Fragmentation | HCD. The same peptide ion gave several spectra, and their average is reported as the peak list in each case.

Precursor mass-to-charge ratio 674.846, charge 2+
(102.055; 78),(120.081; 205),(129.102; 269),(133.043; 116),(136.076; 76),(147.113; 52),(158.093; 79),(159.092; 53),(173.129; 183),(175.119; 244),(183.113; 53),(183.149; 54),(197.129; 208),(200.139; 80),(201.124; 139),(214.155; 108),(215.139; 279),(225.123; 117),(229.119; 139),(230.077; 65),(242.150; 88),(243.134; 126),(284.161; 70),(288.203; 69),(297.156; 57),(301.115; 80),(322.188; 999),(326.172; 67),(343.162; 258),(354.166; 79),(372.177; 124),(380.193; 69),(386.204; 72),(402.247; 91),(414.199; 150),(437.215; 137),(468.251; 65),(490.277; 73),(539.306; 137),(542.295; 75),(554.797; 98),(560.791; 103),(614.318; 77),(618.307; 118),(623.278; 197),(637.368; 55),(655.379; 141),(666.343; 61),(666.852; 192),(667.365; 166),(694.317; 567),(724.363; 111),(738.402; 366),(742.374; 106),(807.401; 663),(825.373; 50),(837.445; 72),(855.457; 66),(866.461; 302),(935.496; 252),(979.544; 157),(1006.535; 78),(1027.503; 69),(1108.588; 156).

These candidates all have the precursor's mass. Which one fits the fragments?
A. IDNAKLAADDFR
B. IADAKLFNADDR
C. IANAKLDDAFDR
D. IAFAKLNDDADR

(A)
The number of matched b and y ions is 17 for A, 2 for B, 4 for C and 2 for D.

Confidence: 99%
Assignments:
imm F 120.081
y1-NH3 158.093
y1 175.119
int AK 200.139
a2 201.124
b2 229.119
int DN 230.077
int DNA 301.115
y2 322.188
b3 343.162
a4 386.204
b4 414.199
y3 437.215
y8++ 468.251
b5 542.295
y10++ 560.791
y11++ 618.307
y5 623.278
b6-H2O 637.368
b6 655.379
y6 694.317
y7 807.401
y8 935.496
y9 1006.535
b10 1027.503